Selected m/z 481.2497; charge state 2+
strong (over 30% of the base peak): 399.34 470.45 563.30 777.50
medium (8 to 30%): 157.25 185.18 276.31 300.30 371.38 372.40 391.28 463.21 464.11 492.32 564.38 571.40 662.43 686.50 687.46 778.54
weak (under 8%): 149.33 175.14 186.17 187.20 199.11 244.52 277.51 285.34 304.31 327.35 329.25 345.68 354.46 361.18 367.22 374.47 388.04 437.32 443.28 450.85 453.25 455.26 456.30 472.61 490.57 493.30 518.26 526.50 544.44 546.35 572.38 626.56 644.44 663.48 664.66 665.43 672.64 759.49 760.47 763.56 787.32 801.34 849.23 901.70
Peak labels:
175.14	y1
304.31	y2
391.28	y3
492.32	y4
563.30	y5
662.43	y6
777.50	y7
185.18	b2
300.30	b3
399.34	b4
470.45	b5
571.40	b6
546.35	y5-NH3
644.44	y6-H2O
157.25	a2
493.30	y4 iso1
564.38	y5 iso1
572.38	b6 iso1
663.48	y6 iso1
778.54	y7 iso1
Proposed peptides:
1. ALDVATSER: 0.90
Monoisotopic mass: 960.4876 Da; Bonds covered: 7 of 8; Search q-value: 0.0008; Source protein: Eukaryotic translation initiation factor 3 subunit A (A0A8R2APM8); Protein's organism: Bombyx mori

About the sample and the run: The sample was obtained from Bombyx mori. Conditions of this sample: strain: BmN4; material: cell lysate; extract: anti-Ago3 immunoprecipitate. Protein cleavage by trypsin. Precursors were fragmented using CID; instrument: LTQ Orbitrap Velos. Fragment masses are of low resolution, good to about 0.5 m/z.